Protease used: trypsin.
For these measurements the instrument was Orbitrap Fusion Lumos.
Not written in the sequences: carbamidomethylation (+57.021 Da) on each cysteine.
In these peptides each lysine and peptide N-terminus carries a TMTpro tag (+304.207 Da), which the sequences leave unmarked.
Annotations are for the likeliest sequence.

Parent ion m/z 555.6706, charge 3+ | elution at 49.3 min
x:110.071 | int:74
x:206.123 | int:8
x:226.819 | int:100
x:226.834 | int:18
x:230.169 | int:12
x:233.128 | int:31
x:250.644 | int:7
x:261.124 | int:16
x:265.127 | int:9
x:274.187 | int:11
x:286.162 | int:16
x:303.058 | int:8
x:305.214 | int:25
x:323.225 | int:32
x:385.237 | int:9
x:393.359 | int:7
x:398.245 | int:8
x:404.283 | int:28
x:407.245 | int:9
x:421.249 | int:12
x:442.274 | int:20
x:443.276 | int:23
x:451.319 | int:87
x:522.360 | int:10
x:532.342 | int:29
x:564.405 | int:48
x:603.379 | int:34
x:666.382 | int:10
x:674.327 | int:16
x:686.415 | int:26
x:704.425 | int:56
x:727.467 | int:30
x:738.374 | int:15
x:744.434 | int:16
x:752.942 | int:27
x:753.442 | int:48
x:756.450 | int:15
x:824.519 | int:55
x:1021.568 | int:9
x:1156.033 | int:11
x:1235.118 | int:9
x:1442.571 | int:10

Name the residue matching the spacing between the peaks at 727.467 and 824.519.
The gap amounts to 97.052; the matching residue is proline (P) at residue mass 97.053.

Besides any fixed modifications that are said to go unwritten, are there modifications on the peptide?
None.

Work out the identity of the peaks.
y1 (451.319) | y2 (564.405) | y3 (727.467) | y4 (824.519) | b1 (404.283) | b2 (532.342) | b3 (603.379) | b4 (704.425) | b5²⁺ (421.249) | b4-H2O (686.415) | int PY-CO (233.128) | int PY (261.124) | immonium H (110.071) | tag ion (305.214)

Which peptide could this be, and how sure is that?
VQATHPYIK
Probability: 99%

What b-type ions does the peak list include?
b1, b2, b3, b4 and b5.

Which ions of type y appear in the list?
y1, y2, y3 and y4.